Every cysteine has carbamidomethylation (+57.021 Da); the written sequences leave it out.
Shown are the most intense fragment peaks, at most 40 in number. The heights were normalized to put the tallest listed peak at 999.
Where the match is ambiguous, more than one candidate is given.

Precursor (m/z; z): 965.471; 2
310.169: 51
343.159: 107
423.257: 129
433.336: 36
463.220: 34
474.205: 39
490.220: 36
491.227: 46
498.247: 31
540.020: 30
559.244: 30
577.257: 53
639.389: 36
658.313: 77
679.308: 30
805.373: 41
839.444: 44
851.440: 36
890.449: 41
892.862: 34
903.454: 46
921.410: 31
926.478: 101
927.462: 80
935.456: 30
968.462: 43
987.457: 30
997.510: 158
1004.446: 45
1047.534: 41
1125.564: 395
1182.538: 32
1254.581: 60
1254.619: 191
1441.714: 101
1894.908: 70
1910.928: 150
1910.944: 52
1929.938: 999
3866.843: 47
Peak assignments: y2 at 310.169, y3 at 423.257, y7 at 839.444, y8 at 926.478, y9 at 997.510, y10 at 1125.564, y11 at 1254.619, b3 at 343.159, b4 at 490.220, b5 at 577.257, b7 at 805.373, b5-H2O at 559.244, b6-H2O at 658.313, p at 1929.938
Candidates, best first:
#1 NDLFSVEQASDTTVLYK [confident]
PTMs: none
Monoisotopic mass: 1928.9367 Da
Bonds covered: 10 of 16
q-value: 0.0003
Neutral mass: 1928.927 Da
Stretches of unproven order: N1-L3, D11-V14, Y16-K17

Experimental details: In terms of species, the sample is from Mus musculus. The study maps the interaction partners of the meiotic protein TESMIN in mouse testicular germ cells. Transgenic mice expressing TESMIN fused to BioID2 or TurboID, on Tesmin knockout or heterozygous backgrounds, were compared with wild type. Anti-FLAG immunoprecipitation and streptavidin pull-down of biotinylated proteins were followed by mass spectrometry; biotin was supplied in culture medium or by injection. Protease: trypsin. Acquired on timsTOF Pro.